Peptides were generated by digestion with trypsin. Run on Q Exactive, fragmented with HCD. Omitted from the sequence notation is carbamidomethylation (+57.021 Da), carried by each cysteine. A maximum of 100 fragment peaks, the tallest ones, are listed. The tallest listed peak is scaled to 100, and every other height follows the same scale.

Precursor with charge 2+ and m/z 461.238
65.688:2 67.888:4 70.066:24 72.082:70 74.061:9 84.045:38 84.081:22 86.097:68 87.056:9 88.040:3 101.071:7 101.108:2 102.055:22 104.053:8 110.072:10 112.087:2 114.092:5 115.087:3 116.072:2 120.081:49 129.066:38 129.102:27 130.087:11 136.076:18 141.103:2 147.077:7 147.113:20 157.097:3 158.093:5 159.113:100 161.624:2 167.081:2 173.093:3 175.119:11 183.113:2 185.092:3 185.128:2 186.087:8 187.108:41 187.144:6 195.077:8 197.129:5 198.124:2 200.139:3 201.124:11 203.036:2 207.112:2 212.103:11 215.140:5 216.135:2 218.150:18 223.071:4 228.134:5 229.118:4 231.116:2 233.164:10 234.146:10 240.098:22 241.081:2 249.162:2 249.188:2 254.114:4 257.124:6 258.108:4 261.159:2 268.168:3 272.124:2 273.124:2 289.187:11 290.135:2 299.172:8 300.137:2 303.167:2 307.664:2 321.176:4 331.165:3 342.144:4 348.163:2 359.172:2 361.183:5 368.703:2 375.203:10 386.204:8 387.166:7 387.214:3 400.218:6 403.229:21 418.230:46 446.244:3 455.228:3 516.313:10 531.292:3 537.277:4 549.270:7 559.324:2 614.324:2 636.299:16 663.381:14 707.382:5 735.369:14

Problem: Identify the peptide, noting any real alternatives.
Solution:
* SVVSMPSSK [confident]

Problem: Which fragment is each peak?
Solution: 70.066 immonium P | 72.082 immonium V | 84.081 immonium K-NH3 | 101.108 immonium K | 104.053 immonium M | 129.102 y1-H2O+ | 130.087 y1-NH3+ | 147.113 y1+ | 159.113 a2+ | 187.108 b2+ | 216.135 y2-H2O+ | 234.146 y2+ | 254.114 internal-PSS-H2O | 268.168 b3-H2O+ | 272.124 internal-PSS | 303.167 y3-H2O+ | 321.176 y3+ | 400.218 y4-H2O+ | 418.230 y4+ | 549.270 y5+ | 636.299 y6+ | 735.369 y7+

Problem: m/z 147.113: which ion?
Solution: The ion observed at m/z 147.113 is y1+. It represents the last residue (K), charge 1+.